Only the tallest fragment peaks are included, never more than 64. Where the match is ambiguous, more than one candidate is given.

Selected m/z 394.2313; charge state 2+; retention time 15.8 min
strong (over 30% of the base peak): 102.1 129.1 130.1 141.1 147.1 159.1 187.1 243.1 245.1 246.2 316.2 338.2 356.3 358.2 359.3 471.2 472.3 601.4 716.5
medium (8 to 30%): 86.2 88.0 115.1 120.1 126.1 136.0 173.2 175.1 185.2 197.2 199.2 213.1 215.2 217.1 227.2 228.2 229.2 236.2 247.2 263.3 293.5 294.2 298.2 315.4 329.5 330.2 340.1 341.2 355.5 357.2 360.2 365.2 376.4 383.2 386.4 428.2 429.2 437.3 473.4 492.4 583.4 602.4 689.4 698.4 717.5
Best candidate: AN[Deamidated]EILVK [near certain, 99%]
PTMs: deamidation on N2; Calculated monoisotopic mass: 786.4487 Da; Precursor error: -0.9 ppm; Explained intensity: 44%; Cleavages seen: 6 of 6; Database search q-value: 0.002; Protein: Small ribosomal subunit protein uS13 (rpsM, B8I805); Order not fixed by the main ion series: none
Peak identities:
86.2  immonium L/I
129.1  y1-H2O
147.1  y1
159.1  a2
187.1  b2
246.2  y2
298.2  b3-H2O
316.2  b3
429.2  b4
472.3  y4
473.4  y4 M+1
583.4  y5-H2O
601.4  y5
602.4  y5 M+1
698.4  y6-H2O
716.5  y6
717.5  y6 M+1

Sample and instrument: Cell pellets lysed in SDS/DTT buffer at 60 °C, TCA/acetone precipitation, filter-aided sample preparation with Trypsin/LysC digestion; 2D-LC-MS/MS, label-free, on an Orbitrap instrument. Sample details: organism: Ruminiclostridium cellulolyticum + Desulfovibrio vulgaris + Methanospirillum hungatei + Methanosaeta concilii; strain: H10 + Hildenborough + JF-1 + GP6; material: cells (quad-culture cell pellet); medium: modified VM medium with 10 g/L cellulose. The peptides result from digestion with trypsin. Acquired on LTQ Orbitrap Elite with HCD. MS2 resolution: low (0.5 m/z tolerance).